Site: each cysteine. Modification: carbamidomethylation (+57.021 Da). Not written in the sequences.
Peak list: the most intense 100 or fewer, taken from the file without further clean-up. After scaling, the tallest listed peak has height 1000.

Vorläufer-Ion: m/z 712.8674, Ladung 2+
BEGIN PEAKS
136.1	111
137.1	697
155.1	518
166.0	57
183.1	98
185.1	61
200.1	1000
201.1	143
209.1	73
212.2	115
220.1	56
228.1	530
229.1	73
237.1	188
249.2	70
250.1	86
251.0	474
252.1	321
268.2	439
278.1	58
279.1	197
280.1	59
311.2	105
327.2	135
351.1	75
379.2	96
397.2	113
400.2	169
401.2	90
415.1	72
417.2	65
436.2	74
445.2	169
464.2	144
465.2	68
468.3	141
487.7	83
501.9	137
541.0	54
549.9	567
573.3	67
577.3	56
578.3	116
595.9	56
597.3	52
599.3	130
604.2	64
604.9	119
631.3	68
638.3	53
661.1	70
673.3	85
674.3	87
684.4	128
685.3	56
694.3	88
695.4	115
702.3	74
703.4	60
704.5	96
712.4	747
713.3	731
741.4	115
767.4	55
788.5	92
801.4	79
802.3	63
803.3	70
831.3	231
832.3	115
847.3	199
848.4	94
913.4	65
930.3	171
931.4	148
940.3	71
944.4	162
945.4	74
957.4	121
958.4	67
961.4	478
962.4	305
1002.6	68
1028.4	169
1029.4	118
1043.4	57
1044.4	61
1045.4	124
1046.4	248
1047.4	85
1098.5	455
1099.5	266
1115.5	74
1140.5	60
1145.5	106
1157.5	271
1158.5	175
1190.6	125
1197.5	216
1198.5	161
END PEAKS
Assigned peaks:
155.1,y1
268.2,y2
397.2,y3
468.3,y4
597.3,y5
684.4,y6
847.3,y7
961.4,y8
1098.5,y9
549.9,y9++
1197.5,y10
599.3,y10++
228.1,b2
327.2,b3
464.2,b4
578.3,b5
741.4,b6
957.4,b8
1028.4,b9
1157.5,b10
137.1,y1-H2O
250.1,y2-H2O
379.2,y3-H2O
944.4,y8-NH3
940.3,b8-NH3
1140.5,b10-NH3
200.1,a2
436.2,a4
136.1,Y immonium
685.3,y6 isotope
848.4,y7 isotope
945.4,y8-NH3 isotope
958.4,b8 isotope
962.4,y8 isotope
1029.4,b9 isotope
1099.5,y9 isotope
1158.5,b10 isotope
1198.5,y10 isotope
Top candidate: NIVHNYSEAEIK(+8.01)
Assignment confidence: 99%
PTMs: a heavy SILAC label on K12
Formula: C56[13C]6H97N15[15N]2O21
Calculated mass: 1423.7187 Da
Precursor mass error: +1.1 ppm
Intensity explained: 53%
Bonds covered: 10 of 11
Precursor neutral mass: 1423.720 Da

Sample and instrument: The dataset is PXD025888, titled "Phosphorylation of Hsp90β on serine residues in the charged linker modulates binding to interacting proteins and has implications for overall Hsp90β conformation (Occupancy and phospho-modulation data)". organism=Homo sapiens. Instrument used: Orbitrap Fusion. Fragment m/z values are accurate only to about 0.5.